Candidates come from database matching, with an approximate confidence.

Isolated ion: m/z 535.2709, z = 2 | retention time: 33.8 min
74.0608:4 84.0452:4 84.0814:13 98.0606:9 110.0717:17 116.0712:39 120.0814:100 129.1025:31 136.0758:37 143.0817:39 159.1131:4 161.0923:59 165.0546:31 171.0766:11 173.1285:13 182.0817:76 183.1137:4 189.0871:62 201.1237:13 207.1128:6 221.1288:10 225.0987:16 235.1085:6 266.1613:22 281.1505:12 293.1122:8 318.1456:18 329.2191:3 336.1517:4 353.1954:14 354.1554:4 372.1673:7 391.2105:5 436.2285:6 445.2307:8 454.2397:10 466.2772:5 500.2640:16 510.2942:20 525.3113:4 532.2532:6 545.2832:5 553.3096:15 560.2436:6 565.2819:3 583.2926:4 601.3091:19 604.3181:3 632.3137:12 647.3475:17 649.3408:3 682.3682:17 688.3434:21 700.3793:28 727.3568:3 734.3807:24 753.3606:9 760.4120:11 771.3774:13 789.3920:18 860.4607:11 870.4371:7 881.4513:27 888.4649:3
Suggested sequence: STFSHKTVY
Confidence: firm, 99%
Runners-up: none
PTMs: none; Molecular formula: C49H72N12O15; Precursor mass error: +3.0 ppm; Protein: Transmembrane emp24 domain-containing protein 3 (TMED3, Q9Y3Q3); Protein's organism: Homo sapiens; Observed mass: 1068.527 Da; Order not fixed by the main ion series: S1-T2
Assigned peaks: [(182.08, "y1"), (281.15, "y2"), (510.29, "y4"), (647.35, "y5"), (734.38, "y6"), (881.45, "y7"), (189.09, "b2"), (336.15, "b3"), (560.24, "b5"), (688.34, "b6"), (789.39, "b7"), (888.46, "b8"), (171.08, "b2-H2O"), (318.15, "b3-H2O"), (771.38, "b7-H2O"), (870.44, "b8-H2O"), (161.09, "a2"), (532.25, "a5"), (860.46, "a8"), (173.13, "int. TV-CO"), (183.11, "int. TV-H2O"), (201.12, "int. TV"), (207.11, "int. FS-CO"), (225.10, "int. SH"), (235.11, "int. FS"), (266.16, "int. HK"), (329.22, "int. KTV"), (353.20, "int. SHK"), (354.16, "int. FSH-H2O"), (372.17, "int. FSH"), (454.24, "int. SHKT"), (466.28, "int. HKTV"), (500.26, "int. FSHK"), (74.06, "imm. T"), (84.08, "imm. K-NH3"), (110.07, "imm. H"), (120.08, "imm. F"), (136.08, "imm. Y")]

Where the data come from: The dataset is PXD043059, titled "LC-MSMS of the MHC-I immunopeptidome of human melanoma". Organism of origin: Homo sapiens. Sample details: extract: MHC class I immunoprecipitated peptides. Take into account that no protease digestion was applied to these peptides. MS instrument: orbitrap.